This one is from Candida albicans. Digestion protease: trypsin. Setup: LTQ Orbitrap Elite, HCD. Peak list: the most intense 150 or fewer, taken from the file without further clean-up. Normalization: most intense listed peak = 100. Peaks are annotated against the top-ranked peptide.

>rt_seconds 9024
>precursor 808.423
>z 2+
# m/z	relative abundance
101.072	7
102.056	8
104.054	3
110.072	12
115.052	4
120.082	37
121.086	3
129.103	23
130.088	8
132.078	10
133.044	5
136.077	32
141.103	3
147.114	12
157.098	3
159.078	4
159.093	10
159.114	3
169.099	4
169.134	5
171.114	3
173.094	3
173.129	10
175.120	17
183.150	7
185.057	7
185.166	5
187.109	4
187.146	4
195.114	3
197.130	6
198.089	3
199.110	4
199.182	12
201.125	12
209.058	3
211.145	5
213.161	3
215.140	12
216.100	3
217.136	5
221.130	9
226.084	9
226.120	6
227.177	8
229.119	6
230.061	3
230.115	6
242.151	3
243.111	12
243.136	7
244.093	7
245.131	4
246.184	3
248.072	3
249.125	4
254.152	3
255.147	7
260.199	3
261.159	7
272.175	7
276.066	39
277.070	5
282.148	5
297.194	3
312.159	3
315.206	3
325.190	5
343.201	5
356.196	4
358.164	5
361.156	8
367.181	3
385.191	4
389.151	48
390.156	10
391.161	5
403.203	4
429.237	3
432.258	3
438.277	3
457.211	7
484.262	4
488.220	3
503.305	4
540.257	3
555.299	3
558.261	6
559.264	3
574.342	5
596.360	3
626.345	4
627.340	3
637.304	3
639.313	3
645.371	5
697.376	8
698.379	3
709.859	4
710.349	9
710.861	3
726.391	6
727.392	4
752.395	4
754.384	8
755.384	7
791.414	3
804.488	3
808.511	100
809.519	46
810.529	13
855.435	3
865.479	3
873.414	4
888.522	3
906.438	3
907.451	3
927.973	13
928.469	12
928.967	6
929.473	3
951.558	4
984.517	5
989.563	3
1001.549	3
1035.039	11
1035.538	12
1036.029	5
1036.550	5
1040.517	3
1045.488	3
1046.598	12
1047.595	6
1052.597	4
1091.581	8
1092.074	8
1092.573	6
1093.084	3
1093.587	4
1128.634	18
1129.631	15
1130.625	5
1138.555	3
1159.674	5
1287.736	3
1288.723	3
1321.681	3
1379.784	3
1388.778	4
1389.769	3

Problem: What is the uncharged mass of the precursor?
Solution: 1614.831 Da, which is the difference m/z − 1.00728 multiplied by 2.

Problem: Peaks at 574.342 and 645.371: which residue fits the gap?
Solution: Here the gap is 71.029, a match for alanine (A) with its residue mass of 71.037.

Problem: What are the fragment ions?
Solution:
y1-H2O	129.103
y1-NH3	130.088
a1	133.044
y1	147.114
immonium W	159.093
VAA internal	242.151
y2	246.184
a2	248.072
b2	276.066
b2 M+1	277.070
a3	361.156
PTW-H2O internal	367.181
PTW internal	385.191
b3	389.151
b3 M+1	390.156
b3 M+2	391.161
y3	432.258
VPTW internal	484.262
b4	488.220
y4	503.305
PTWVA internal	555.299
y5	574.342
y6	645.371
y10	1128.634
y10 M+1	1129.631
y10 M+2	1130.625

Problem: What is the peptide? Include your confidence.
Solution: C[Carbamidomethyl]DLVPTWVAAAWVK
Confidence: very high, 99%
Looks chimeric with: IITGALGTSIATILDR/2 at m/z 807.98, with y1 175.120, b2 227.177, y8 888.522, y10 1046.598, y11 1159.674, y13 1287.736, y14 1388.778